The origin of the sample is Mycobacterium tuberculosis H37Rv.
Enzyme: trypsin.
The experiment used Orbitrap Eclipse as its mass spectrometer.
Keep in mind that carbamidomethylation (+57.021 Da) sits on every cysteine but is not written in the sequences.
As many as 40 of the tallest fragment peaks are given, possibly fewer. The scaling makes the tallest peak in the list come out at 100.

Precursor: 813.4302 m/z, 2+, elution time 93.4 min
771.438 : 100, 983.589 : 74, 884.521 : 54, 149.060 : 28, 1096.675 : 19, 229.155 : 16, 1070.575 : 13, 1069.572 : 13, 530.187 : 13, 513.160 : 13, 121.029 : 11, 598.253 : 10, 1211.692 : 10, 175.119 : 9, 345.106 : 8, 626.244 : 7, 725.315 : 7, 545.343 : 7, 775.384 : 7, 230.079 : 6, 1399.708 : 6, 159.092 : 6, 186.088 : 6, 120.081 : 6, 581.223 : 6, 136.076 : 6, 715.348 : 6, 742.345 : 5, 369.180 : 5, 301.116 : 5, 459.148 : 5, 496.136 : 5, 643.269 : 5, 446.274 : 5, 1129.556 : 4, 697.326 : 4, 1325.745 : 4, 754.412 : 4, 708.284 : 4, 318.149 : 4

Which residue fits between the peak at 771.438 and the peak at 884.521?
Spacing 113.083 -> leucine or isoleucine (L/I), residue mass 113.084.

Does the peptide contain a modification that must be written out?
No, none.

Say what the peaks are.
y1+: 175.119
y4+: 446.274
y5+: 545.343
y7+: 771.438
y8+: 884.521
y9+: 983.589
y10+: 1096.675
y11+: 1211.692
y12+: 1325.745
b2+: 186.088
b3+: 301.116
b5+: 530.187
b6+: 643.269
b7+: 742.345
y7-NH3+: 754.412
b5-NH3+: 513.160
b6-NH3+: 626.244
b7-NH3+: 725.315
internal ND: 230.079
internal DND: 345.106
internal NDND: 459.148

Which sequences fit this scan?
ANDNDIVIPEVLASR
Reliability: near certain, 99%

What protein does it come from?
ABC transporter ATP-binding/permease protein Rv1747 (Rv1747, O65934), residues 235 to 249.

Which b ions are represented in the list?
b2, b3, b5, b6 and b7.

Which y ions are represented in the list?
y1, y4, y5, y7, y8, y9, y10, y11 and y12.